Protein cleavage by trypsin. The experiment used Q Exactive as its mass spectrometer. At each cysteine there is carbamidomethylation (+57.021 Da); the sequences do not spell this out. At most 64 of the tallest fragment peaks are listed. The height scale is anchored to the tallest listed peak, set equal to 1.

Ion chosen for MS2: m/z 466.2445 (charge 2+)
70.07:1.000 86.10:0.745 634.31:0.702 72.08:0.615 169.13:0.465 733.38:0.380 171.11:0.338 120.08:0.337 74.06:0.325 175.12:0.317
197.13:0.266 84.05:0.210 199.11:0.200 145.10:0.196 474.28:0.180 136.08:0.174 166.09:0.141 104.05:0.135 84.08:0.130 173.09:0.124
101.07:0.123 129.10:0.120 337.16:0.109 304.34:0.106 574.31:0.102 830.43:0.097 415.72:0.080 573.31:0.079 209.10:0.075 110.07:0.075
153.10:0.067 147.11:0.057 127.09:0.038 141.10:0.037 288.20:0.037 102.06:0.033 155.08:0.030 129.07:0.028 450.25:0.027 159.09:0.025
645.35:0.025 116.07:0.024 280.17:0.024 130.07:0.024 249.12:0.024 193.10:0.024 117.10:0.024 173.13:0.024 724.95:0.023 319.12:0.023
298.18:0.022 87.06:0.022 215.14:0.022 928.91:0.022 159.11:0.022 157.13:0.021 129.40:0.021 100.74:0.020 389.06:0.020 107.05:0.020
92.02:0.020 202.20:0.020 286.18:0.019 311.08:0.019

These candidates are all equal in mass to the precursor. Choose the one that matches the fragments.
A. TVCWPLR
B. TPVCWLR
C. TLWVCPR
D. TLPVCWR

B fits best. b and y ions matched in the spectrum: 5 for A, 9 for B, 4 for C and 4 for D.

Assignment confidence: secure, 99%
Explained peaks: imm. P (70.07); imm. L/I (86.10); y4 (634.31); imm. V (72.08); internal PV-CO (169.13); y5 (733.38); a2 (171.11); a1 (74.06); y1 (175.12); internal PV (197.13); b2 (199.11); y3 (474.28); y6 (830.43); y6++ (415.72); y2 (288.20); imm. W (159.09); b3-H2O (280.17); b3 (298.18)